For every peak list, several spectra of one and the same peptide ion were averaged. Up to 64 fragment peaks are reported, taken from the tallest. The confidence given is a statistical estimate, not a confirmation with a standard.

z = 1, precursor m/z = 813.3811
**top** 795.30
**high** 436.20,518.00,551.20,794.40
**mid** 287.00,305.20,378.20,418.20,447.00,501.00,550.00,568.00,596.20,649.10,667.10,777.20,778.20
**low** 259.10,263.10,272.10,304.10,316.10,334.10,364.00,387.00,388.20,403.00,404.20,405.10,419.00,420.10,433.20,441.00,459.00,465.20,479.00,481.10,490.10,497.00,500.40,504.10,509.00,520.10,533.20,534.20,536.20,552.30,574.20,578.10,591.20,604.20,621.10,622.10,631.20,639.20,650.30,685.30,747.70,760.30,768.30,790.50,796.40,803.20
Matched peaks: 305.20 y3, 436.20 y4, 551.20 y5, 378.20 b3, 596.20 b5, 667.10 b6, 418.20 y4-H2O, 533.20 y5-H2O, 795.30 p-H2O, 534.20 y5-H2O M+1, 552.30 y5 M+1
Top hit: YVDMSAK
P(correct): 0.99
PTMs: none; Elemental formula: C35H56N8O12S; Calculated monoisotopic mass: 812.3738 Da; Protein: ATP synthase peripheral stalk subunit OSCP, mitochondrial (Atp5po, Q06647); Protein positions: 193-199; Taxon: Rattus norvegicus; Order not shown by the fragments: Y1-V2

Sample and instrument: The sample under study is from Rattus norvegicus. Fragmentation type: CID. The fragment scans are low resolution (about ±0.5 m/z).